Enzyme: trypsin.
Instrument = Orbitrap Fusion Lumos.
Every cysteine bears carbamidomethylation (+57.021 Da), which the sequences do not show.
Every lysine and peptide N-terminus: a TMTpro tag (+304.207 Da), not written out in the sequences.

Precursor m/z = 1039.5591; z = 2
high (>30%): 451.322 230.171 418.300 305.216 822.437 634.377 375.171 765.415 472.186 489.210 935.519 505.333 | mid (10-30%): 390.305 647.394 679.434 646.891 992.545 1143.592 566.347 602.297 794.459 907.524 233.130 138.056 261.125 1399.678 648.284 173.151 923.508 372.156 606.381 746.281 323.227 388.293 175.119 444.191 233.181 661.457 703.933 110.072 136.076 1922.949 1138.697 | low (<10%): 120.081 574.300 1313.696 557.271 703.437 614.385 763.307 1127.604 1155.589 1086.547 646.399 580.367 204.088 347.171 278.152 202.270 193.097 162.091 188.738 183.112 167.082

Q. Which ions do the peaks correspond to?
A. 136.076 (immonium Y) | 305.216 (tag ion) | 390.305 (a1) | 418.300 (b1) | 451.322 (y1) | 505.333 (b2) | 566.347 (y2) | 606.381 (a3) | 634.377 (b3) | 679.434 (y3) | 765.415 (b4) | 794.459 (y4) | 822.437 (b5) | 907.524 (a6) | 923.508 (y5) | 935.519 (b6) | 992.545 (b7) | 1143.592 (y7) | 1313.696 (y9) | 1399.678 (b10)

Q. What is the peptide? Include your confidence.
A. LSEMGLGYEDIDK - secure, 99%

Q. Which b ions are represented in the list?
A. b1, b2, b3, b4, b5, b6, b7 and b10.

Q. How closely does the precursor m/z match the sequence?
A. theoretical_mz=1039.5522; error=+6.6 ppm.